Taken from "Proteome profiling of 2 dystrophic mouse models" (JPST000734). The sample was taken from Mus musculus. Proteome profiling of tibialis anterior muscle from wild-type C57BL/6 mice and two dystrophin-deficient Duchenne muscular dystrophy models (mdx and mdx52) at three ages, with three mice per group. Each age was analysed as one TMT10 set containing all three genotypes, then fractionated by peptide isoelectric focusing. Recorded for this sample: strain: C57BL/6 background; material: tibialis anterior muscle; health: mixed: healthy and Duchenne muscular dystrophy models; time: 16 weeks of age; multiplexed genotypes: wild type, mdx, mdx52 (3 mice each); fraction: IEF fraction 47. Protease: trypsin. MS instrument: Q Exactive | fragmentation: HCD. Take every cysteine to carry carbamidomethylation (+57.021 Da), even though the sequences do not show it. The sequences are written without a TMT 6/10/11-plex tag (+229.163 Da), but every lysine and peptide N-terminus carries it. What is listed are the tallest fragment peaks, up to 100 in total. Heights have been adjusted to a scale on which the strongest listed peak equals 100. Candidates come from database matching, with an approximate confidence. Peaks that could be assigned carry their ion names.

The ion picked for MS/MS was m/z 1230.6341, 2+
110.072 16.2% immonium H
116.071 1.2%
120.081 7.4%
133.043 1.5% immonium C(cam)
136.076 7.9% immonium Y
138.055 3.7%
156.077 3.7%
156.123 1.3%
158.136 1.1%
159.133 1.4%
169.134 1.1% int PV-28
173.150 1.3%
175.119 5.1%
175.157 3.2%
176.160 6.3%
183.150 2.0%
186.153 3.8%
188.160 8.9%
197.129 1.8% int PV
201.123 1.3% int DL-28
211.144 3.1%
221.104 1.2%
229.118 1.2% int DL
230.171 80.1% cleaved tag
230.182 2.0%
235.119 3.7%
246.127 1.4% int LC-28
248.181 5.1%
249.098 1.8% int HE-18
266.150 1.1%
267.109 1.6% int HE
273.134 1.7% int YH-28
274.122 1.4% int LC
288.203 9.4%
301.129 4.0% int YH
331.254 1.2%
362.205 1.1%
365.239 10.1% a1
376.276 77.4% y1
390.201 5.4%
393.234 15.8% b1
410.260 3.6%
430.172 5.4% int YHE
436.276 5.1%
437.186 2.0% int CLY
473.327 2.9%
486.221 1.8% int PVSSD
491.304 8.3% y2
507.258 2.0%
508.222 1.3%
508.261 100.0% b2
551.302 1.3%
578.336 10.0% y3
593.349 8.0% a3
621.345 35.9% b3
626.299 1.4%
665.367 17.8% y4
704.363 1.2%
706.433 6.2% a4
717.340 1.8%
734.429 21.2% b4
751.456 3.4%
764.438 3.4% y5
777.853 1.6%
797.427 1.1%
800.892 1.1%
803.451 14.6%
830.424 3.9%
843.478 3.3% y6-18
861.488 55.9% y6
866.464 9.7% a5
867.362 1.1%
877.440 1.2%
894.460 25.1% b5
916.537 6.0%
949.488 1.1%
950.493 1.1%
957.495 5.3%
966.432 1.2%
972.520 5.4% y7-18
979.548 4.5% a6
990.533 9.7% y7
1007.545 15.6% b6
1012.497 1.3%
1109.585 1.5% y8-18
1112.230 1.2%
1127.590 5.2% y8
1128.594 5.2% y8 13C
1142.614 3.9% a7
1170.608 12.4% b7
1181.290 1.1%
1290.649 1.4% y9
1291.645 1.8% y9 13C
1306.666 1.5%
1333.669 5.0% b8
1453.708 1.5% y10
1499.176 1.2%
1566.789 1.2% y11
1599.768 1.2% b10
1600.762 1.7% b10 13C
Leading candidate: YDLLCLYYHEPVSSDK [99%]
Calculated mass: 2459.2448 Da
Explained intensity: 80%
Backbone bonds with an ion: 15 of 15
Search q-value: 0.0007
Protein match: Calsequestrin-2 (Casq2, O09161)
Position in protein: 49-64
Neutral mass: 2459.254 Da
Stretches of unproven order: none